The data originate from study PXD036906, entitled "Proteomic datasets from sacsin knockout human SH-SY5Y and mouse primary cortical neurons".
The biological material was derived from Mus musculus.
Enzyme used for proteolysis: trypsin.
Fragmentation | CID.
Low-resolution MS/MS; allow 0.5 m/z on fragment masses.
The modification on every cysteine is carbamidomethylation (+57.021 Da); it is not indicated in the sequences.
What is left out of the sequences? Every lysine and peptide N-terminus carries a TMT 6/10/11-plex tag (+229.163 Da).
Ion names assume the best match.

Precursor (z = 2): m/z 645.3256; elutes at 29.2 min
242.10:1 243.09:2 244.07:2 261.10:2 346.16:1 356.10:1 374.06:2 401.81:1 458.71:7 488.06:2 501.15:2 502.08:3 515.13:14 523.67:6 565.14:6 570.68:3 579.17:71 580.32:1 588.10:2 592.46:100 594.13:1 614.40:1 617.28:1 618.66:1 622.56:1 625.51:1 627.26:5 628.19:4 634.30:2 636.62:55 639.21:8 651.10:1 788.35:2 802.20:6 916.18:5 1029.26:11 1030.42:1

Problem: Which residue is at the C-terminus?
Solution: Asparagine (N).

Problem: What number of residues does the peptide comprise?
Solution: Its length is 9 residues.

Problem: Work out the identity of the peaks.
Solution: 261.10: y(2)+, 374.06: y(3)+, 488.06: y(4)+, 502.08: b(3)+, 639.21: b(4)+, 802.20: b(5)+, 916.18: b(6)+, 458.71: b(6)++, 1029.26: b(7)+, 515.13: b(7)++, 579.17: b(8)++, 636.62: precursor-H2O++, 1030.42: b(7)+ 13C

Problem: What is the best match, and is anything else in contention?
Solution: SNAHYNLQN
Chance of being right: 0.99
Runners-up: none

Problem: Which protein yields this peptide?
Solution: Spectrin beta chain, non-erythrocytic 1 (Sptbn1, Q62261), residues 228 to 236.

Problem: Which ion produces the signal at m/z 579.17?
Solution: The ion b(8)++ gives the peak at m/z 579.17; it corresponds to the first 8 residues (SNAHYNLQ), charge 2+.

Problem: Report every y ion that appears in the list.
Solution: y2, y3 and y4.